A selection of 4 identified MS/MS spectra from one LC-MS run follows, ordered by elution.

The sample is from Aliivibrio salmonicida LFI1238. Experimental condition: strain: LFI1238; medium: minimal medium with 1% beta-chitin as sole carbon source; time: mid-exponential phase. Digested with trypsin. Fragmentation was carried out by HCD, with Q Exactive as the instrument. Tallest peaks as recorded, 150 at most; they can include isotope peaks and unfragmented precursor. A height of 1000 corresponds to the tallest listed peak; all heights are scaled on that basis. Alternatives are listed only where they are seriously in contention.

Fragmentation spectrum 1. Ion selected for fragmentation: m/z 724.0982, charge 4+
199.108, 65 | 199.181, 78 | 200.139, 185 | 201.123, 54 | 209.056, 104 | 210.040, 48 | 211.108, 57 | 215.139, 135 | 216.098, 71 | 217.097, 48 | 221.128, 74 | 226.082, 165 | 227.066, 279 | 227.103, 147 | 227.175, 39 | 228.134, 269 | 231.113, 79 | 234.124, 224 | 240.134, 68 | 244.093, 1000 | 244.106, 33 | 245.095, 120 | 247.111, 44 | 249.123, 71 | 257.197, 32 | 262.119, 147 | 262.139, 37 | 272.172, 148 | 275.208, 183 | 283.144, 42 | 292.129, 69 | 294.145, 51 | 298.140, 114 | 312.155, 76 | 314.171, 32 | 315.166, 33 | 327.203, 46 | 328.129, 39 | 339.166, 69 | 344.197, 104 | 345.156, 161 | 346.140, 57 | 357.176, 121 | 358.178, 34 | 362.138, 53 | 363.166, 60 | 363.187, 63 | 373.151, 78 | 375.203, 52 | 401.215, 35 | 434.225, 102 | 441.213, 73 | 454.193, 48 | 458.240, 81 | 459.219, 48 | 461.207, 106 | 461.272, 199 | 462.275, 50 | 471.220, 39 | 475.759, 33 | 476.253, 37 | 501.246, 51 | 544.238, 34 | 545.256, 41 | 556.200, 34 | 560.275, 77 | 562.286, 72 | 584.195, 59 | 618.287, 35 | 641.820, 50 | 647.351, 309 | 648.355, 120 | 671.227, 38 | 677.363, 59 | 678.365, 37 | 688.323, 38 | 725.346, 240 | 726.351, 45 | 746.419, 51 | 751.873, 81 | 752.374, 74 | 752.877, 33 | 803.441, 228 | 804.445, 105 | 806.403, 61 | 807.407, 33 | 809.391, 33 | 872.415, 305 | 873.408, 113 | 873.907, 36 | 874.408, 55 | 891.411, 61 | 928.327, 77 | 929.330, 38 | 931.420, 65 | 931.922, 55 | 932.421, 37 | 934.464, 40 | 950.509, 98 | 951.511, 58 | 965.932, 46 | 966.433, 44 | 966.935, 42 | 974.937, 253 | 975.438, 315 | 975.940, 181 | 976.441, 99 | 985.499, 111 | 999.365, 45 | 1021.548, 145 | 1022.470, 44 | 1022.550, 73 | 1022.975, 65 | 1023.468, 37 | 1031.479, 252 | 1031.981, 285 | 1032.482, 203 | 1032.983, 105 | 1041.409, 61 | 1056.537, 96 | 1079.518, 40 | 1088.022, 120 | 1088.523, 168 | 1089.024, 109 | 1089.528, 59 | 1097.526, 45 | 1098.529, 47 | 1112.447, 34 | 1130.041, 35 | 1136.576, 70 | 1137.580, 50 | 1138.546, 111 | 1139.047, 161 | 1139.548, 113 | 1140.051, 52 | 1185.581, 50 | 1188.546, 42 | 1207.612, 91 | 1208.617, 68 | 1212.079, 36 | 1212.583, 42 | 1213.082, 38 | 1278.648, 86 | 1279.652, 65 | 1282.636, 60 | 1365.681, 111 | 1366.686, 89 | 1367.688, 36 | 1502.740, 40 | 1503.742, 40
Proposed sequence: DQLNFTLLSDEDHSAADAFGVWGEKK, almost certain
Modified residues: none
Peak identities: int. LL-CO (199.181), int. LN-CO (200.139), int. LS (201.123), int. TL (215.139), a2 (216.098), int. FT-CO (221.128), b2-H2O (226.082), b2-NH3 (227.066), int. LL (227.175), int. LN (228.134), int. FT-H2O (231.113), int. NF-CO (234.124), b2 (244.093), int. WG (244.106), b2 13C (245.095), int. FT (249.123), y2-H2O (257.197), int. NF (262.119), y2 (275.208), int. GEK (315.166), b3-H2O (339.166), int. NFT-H2O (345.156), b3 (357.176), b3 13C (358.178), int. NFT (363.166), int. WGE (373.151), int. LNF (375.203), b4-NH3 (454.193), y4 (461.272), y4 13C (462.275), b4 (471.220), y8(2+) (475.759), int. LNFT (476.253), int. WGEK (501.246), y10-NH3(2+) (560.275), b5 (618.287), y5 (647.351), y5 13C (648.355), y6 (746.419), y14(2+) (751.873), y14(2+) 13C (752.374), y14(2+) 13C2 (752.877), y7 (803.441), y7 13C (804.445), y15(2+) (809.391), y17(2+) (931.420), y17(2+) 13C (931.922), y17(2+) 13C2 (932.421), y8 (950.509), y8 13C (951.511), y18-H2O(2+) (965.932), y18-H2O(2+) 13C (966.433), y18-H2O(2+) 13C2 (966.935), y18(2+) (974.937), y18(2+) 13C (975.438), y18(2+) 13C2 (975.940), y18(2+) 13C3 (976.441), y9 (1021.548), y19-H2O(2+) (1022.470), y9 13C (1022.550), y19-NH3(2+) (1022.975), y19(2+) (1031.479), y19(2+) 13C (1031.981), y19(2+) 13C2 (1032.482), y19(2+) 13C3 (1032.983), y20(2+) (1088.022), y20(2+) 13C (1088.523), y20(2+) 13C2 (1089.024), y20(2+) 13C3 (1089.528), y21-NH3(2+) (1130.041), y10 (1136.576), y10 13C (1137.580), y21(2+) (1138.546), y21(2+) 13C (1139.047), y21(2+) 13C2 (1139.548), y21(2+) 13C3 (1140.051), y11 (1207.612), y11 13C (1208.617), y22(2+) (1212.079), y22(2+) 13C (1212.583), y22(2+) 13C2 (1213.082), y12 (1278.648), y12 13C (1279.652), y13 (1365.681), y13 13C (1366.686), y13 13C2 (1367.688), y14 (1502.740), y14 13C (1503.742)

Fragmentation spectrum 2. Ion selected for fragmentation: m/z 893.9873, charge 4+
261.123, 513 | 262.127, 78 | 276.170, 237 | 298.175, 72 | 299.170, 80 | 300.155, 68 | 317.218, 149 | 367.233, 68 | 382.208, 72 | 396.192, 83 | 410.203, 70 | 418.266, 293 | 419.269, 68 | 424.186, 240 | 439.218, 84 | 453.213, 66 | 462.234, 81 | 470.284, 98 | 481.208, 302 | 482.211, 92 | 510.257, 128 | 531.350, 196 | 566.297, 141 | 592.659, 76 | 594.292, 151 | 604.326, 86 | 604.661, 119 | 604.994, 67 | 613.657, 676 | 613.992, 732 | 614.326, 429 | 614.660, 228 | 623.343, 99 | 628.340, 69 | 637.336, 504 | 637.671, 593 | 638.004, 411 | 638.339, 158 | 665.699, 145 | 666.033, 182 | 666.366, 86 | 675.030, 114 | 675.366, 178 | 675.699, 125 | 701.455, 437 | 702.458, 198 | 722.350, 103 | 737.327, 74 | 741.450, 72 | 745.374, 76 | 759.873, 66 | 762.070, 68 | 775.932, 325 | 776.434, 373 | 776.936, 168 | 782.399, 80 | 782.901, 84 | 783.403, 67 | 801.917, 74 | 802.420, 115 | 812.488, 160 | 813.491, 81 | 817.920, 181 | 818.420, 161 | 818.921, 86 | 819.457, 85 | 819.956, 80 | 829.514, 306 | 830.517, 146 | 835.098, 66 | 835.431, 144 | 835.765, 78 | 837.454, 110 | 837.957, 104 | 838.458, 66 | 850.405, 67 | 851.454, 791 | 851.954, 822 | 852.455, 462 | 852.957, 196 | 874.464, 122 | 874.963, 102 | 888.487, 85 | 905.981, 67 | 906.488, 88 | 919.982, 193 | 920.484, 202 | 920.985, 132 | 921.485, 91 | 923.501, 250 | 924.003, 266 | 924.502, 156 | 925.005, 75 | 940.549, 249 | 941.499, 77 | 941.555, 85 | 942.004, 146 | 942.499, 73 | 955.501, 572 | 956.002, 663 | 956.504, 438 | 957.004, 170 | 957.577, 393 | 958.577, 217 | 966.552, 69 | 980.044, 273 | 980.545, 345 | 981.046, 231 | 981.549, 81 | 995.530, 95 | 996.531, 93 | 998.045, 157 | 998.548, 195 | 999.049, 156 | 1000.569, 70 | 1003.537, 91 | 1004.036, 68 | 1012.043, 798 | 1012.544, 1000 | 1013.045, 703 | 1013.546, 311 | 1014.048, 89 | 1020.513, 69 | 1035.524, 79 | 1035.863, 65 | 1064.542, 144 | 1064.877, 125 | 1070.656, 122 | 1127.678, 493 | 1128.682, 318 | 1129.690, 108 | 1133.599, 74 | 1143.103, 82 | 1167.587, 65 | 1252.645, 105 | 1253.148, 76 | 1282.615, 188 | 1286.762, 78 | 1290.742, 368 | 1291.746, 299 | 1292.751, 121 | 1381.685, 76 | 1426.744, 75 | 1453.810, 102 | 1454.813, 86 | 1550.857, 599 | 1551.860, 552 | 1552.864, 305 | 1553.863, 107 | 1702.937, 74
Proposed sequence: FKGEM[Oxidation]QPGITLRDLVHAIPYYGIQQGLLTVAK, almost certain
Modified residues: oxidation on M5
Peak identities: int. PY (261.123), int. PY 13C (262.127), b2 (276.170), int. GIQ (299.170), y3 (317.218), y4 (418.266), y4 13C (419.269), int. PYY (424.186), b4 (462.234), y9-H2O(2+) (470.284), int. PYYG (481.208), int. PYYG 13C (482.211), y5 (531.350), int. PYYGI (594.292), b16(3+) (613.657), b16(3+) 13C (613.992), b16(3+) 13C2 (614.326), b16(3+) 13C3 (614.660), b17(3+) (637.336), b17(3+) 13C (637.671), b17(3+) 13C2 (638.004), b17(3+) 13C3 (638.339), b18(3+) (675.030), b18(3+) 13C (675.366), b18(3+) 13C2 (675.699), y7 (701.455), y7 13C (702.458), int. PYYGIQ (722.350), b6 (737.327), b13(2+) (745.374), y14(2+) (775.932), y14(2+) 13C (776.434), y14(2+) 13C2 (776.936), b14(2+) (801.917), b14(2+) 13C (802.420), y8-NH3 (812.488), y8-NH3 13C (813.491), y8 (829.514), y8 13C (830.517), b22(3+) (835.098), b22(3+) 13C (835.431), b22(3+) 13C2 (835.765), b15(2+) (851.454), b15(2+) 13C (851.954), b15(2+) 13C2 (852.455), b15(2+) 13C3 (852.957), b16(2+) (919.982), b16(2+) 13C (920.484), b16(2+) 13C2 (920.985), b16(2+) 13C3 (921.485), y9-NH3 (940.549), y9-NH3 13C (941.555), b17(2+) (955.501), b17(2+) 13C (956.002), b17(2+) 13C2 (956.504), b17(2+) 13C3 (957.004), y9 (957.577), y9 13C (958.577), b18-NH3(2+) (1003.537), b18-NH3(2+) 13C (1004.036), b18(2+) (1012.043), b18(2+) 13C (1012.544), b18(2+) 13C2 (1013.045), b18(2+) 13C3 (1013.546), y10 (1070.656), y11 (1127.678), y11 13C (1128.682), y11 13C2 (1129.690), y12 (1290.742), y12 13C (1291.746), y12 13C2 (1292.751), y13 (1453.810), y13 13C (1454.813), y14 (1550.857), y14 13C (1551.860), y14 13C2 (1552.864), y14 13C3 (1553.863)

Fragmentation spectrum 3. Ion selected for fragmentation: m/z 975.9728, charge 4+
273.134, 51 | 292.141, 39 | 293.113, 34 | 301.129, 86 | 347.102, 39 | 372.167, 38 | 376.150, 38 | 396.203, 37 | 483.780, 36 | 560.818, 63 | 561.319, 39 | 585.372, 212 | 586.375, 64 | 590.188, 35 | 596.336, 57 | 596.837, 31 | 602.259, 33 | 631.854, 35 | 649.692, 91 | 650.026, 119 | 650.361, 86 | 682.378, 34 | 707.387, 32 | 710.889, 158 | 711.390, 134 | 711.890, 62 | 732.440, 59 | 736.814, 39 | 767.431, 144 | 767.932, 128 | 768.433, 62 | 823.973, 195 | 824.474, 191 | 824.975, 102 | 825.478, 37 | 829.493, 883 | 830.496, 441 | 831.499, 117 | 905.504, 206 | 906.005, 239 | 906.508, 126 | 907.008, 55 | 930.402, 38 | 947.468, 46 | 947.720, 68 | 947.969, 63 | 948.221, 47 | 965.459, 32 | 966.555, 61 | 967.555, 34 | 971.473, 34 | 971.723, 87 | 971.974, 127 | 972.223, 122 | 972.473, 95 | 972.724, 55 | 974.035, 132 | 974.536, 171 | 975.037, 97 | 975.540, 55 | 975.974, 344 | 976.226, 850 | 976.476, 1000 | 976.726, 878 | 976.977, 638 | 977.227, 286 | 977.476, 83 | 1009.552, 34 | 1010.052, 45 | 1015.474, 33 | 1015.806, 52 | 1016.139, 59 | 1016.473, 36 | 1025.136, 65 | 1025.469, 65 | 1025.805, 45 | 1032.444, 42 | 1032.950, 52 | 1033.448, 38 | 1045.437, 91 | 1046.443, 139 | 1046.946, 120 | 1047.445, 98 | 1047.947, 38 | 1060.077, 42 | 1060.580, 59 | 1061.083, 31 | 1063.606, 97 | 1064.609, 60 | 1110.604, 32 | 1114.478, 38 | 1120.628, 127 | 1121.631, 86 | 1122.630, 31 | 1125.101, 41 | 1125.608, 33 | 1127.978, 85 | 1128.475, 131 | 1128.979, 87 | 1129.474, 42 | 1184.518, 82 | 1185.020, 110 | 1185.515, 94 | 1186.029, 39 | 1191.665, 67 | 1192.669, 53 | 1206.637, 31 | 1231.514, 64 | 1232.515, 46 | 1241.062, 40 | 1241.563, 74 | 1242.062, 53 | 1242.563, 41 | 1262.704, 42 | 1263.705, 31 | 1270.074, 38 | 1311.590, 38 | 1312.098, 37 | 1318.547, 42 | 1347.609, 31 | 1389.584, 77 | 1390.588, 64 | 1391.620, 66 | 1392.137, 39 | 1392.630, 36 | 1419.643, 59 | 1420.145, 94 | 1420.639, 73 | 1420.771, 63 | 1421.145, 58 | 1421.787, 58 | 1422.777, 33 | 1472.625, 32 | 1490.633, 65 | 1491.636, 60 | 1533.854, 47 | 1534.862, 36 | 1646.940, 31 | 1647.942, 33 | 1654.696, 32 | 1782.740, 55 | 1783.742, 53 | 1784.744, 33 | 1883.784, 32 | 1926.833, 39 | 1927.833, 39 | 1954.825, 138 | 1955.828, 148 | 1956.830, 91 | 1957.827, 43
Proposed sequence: DAC[Carbamidomethyl]NEALRDWSATYETAHYLLGTAAGPHPFPTIVR, almost certain
Modified residues: carbamidomethylation on C3
Peak identities: int. HY-CO (273.134), int. GPH (292.141), int. YE (293.113), int. HY (301.129), b3 (347.102), int. AHY (372.167), y8(2+) (483.780), y10(2+) (560.818), y10(2+) 13C (561.319), y5 (585.372), y5 13C (586.375), b5 (590.188), y11(2+) (596.336), y11(2+) 13C (596.837), y12(2+) (631.854), y18(3+) (649.692), y18(3+) 13C (650.026), y18(3+) 13C2 (650.361), y13(2+) (682.378), y14(2+) (710.889), y14(2+) 13C (711.390), y14(2+) 13C2 (711.890), y6 (732.440), b13-H2O(2+) (736.814), y15(2+) (767.431), y15(2+) 13C (767.932), y15(2+) 13C2 (768.433), y16(2+) (823.973), y16(2+) 13C (824.474), y16(2+) 13C2 (824.975), y16(2+) 13C3 (825.478), y7 (829.493), y7 13C (830.496), y7 13C2 (831.499), y17(2+) (905.504), y17(2+) 13C (906.005), y17(2+) 13C2 (906.508), y17(2+) 13C3 (907.008), b8 (930.402), y8 (966.555), y8 13C (967.555), prec-H2O(4+) (971.473), prec-NH3(4+) (971.723), prec-NH3(4+) 13C (971.974), prec-NH3(4+) 13C2 (972.223), prec-NH3(4+) 13C3 (972.473), y18(2+) (974.035), y18(2+) 13C (974.536), y18(2+) 13C2 (975.037), y18(2+) 13C3 (975.540), prec(4+) (975.974), prec(4+) 13C (976.226), prec(4+) 13C2 (976.476), prec(4+) 13C3 (976.726), y19(2+) (1009.552), y19(2+) 13C (1010.052), b9 (1045.437), b18(2+) (1046.443), b18(2+) 13C (1046.946), b18(2+) 13C2 (1047.445), b18(2+) 13C3 (1047.947), y20(2+) (1060.077), y20(2+) 13C (1060.580), y20(2+) 13C2 (1061.083), y9 (1063.606), y9 13C (1064.609), y10 (1120.628), y10 13C (1121.631), y10 13C2 (1122.630), b19(2+) (1127.978), b19(2+) 13C (1128.475), b19(2+) 13C2 (1128.979), b19(2+) 13C3 (1129.474), b20(2+) (1184.518), b20(2+) 13C (1185.020), b20(2+) 13C2 (1185.515), y11 (1191.665), y11 13C (1192.669), b10 (1231.514), b10 13C (1232.515), b21(2+) (1241.062), b21(2+) 13C (1241.563), b21(2+) 13C2 (1242.062), b21(2+) 13C3 (1242.563), y12 (1262.704), y12 13C (1263.705), b11 (1318.547), b12 (1389.584), b12 13C (1390.588), b26(2+) (1419.643), b26(2+) 13C (1420.145), b26(2+) 13C2 (1420.639), y14 (1420.771), b26(2+) 13C3 (1421.145), b13-H2O (1472.625), b13 (1490.633), b13 13C (1491.636), y15 (1533.854), y15 13C (1534.862), y16 (1646.940), y16 13C (1647.942), b15 (1782.740), b15 13C (1783.742), b15 13C2 (1784.744), b16 (1883.784), a17 (1926.833), a17 13C (1927.833), b17 (1954.825), b17 13C (1955.828), b17 13C2 (1956.830), b17 13C3 (1957.827)

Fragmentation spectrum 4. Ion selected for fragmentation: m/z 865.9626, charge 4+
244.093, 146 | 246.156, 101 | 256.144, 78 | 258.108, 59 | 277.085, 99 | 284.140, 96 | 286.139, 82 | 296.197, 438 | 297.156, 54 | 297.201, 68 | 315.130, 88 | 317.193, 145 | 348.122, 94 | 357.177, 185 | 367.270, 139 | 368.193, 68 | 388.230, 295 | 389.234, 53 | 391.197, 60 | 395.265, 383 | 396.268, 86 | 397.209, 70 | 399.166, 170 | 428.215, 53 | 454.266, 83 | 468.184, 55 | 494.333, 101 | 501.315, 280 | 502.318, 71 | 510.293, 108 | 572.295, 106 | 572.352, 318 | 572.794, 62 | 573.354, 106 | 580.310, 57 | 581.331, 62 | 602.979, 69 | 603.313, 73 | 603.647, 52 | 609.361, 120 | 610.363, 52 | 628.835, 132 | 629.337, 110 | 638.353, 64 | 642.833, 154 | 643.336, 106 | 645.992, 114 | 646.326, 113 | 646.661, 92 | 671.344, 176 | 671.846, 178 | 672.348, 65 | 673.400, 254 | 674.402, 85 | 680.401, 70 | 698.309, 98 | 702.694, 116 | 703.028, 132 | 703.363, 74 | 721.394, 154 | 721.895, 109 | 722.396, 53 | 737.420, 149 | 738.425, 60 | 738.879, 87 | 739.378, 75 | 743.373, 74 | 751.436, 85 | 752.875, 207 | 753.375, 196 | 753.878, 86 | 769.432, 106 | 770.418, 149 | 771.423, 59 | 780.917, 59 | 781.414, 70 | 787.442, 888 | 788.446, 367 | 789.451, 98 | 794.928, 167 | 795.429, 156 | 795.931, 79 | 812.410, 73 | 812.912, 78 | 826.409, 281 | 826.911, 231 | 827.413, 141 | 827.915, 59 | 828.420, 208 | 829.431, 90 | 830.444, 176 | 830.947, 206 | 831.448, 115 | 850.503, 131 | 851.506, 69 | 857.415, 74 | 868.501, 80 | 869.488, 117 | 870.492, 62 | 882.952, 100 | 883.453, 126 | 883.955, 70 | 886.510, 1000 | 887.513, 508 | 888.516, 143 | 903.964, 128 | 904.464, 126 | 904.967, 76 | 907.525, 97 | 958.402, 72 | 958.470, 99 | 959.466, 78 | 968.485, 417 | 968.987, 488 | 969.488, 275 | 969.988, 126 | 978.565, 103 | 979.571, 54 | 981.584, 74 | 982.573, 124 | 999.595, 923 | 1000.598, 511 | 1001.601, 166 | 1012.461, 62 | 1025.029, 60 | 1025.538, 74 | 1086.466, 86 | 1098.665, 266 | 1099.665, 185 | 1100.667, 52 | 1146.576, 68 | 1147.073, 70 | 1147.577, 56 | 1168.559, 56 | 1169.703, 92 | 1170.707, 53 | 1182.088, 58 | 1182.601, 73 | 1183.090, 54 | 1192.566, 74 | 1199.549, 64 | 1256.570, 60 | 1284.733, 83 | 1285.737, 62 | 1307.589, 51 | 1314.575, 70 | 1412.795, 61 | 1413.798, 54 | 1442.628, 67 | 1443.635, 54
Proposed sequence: VPVVVDAGIGAPSHAAFAM[Oxidation]ELGADAVLVNTAIAAAR, almost certain
Modified residues: oxidation on M19
Peak identities: int. DAG (244.093), y2 (246.156), int. ADA (258.108), int. M[Oxidation]E (277.085), int. VDA (286.139), b3 (296.197), b3 13C (297.201), int. GADA (315.130), y3 (317.193), int. AM[Oxidation]E (348.122), int. DAGI (357.177), a4 (367.270), y4 (388.230), y4 13C (389.234), b4 (395.265), b4 13C (396.268), b5 (494.333), y5 (501.315), y5 13C (502.318), int. PVVVD (510.293), y6 (572.352), y6 13C (573.354), int. PVVVDA (581.331), b6 (609.361), b6 13C (610.363), y7 (673.400), y7 13C (674.402), b7 (680.401), b16(2+) (721.394), b16(2+) 13C (721.895), b16(2+) 13C2 (722.396), b8 (737.420), b8 13C (738.425), y8-H2O (769.432), y8-NH3 (770.418), y8-NH3 13C (771.423), y8 (787.442), y8 13C (788.446), y8 13C2 (789.451), b17(2+) (794.928), b17(2+) 13C (795.429), b17(2+) 13C2 (795.931), b18(2+) (830.444), b18(2+) 13C (830.947), b18(2+) 13C2 (831.448), b9 (850.503), b9 13C (851.506), y9-H2O (868.501), y9-NH3 (869.488), y9-NH3 13C (870.492), y9 (886.510), y9 13C (887.513), y9 13C2 (888.516), b19(2+) (903.964), b19(2+) 13C (904.464), b19(2+) 13C2 (904.967), b10 (907.525), b20(2+) (968.485), b20(2+) 13C (968.987), b20(2+) 13C2 (969.488), b20(2+) 13C3 (969.988), b11 (978.565), b11 13C (979.571), y10-H2O (981.584), y10-NH3 (982.573), y10 (999.595), y10 13C (1000.598), y10 13C2 (1001.601), b21(2+) (1025.029), b21(2+) 13C (1025.538), y11 (1098.665), y11 13C (1099.665), y11 13C2 (1100.667), b24(2+) (1146.576), b24(2+) 13C (1147.073), b24(2+) 13C2 (1147.577), y12 (1169.703), y12 13C (1170.707), b25(2+) (1182.088), y13 (1284.733), y13 13C (1285.737), y15 (1412.795), y15 13C (1413.798)